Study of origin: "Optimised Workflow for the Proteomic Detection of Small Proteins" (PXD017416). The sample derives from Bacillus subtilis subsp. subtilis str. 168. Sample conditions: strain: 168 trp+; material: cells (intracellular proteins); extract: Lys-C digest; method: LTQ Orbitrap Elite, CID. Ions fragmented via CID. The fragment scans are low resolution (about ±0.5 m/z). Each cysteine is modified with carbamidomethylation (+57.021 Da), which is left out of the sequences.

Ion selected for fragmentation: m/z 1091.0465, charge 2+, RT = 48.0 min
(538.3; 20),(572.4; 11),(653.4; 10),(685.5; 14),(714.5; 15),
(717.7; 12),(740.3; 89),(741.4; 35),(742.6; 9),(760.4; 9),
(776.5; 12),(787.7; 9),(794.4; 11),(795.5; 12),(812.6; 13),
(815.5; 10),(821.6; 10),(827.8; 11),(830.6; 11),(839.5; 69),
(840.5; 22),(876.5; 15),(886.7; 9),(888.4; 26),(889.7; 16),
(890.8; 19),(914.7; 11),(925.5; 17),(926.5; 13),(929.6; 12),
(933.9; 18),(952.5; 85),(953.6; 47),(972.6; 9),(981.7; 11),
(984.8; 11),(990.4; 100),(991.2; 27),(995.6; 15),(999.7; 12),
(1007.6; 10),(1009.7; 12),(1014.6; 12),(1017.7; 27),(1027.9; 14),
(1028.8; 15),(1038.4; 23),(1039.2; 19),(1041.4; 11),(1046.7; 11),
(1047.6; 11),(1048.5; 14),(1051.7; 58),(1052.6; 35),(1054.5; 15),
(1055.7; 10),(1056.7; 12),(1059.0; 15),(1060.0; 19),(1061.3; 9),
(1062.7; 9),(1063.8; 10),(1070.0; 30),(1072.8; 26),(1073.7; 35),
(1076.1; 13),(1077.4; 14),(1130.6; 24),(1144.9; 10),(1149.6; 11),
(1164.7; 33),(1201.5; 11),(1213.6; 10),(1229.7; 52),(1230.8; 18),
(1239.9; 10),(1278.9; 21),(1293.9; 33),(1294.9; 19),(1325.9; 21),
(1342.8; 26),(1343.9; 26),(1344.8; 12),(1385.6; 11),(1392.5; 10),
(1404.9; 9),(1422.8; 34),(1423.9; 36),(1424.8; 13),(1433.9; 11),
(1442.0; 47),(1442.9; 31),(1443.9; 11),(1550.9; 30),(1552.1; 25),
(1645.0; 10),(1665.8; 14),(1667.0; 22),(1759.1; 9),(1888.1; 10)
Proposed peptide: SDISLDKEELVLVSDDEFK - 0.99
Elemental formula: C95H153N21O37
Monoisotopic mass: 2180.0736 Da
Explained intensity: 52%
Bonds covered: 14 of 18
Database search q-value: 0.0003
Source protein: Nucleotide-binding protein BSU11020 (yitK, O06746)
Protein's organism: Bacillus subtilis
Observed mass: 2180.078 Da
Order not shown by the fragments: S1-D2, I3-L5, F18-K19
Identified fragments:
ion	m/z
y4	538.3
y5	653.4
y6	740.3
y6 isotope	741.4
y7	839.5
y7 isotope	840.5
b8	888.4
y8	952.5
y8 isotope	953.6
y17++	990.4
b9	1017.7
y9	1051.7
y9 isotope	1052.6
b10	1130.6
y10	1164.7
b11	1229.7
b11 isotope	1230.8
y11	1293.9
y11 isotope	1294.9
b12	1342.8
b12 isotope	1343.9
y12	1422.8
b13-H2O	1423.9
b13	1442.0
b13 isotope	1442.9
y13	1550.9
y14	1665.8
b16	1759.1
b17	1888.1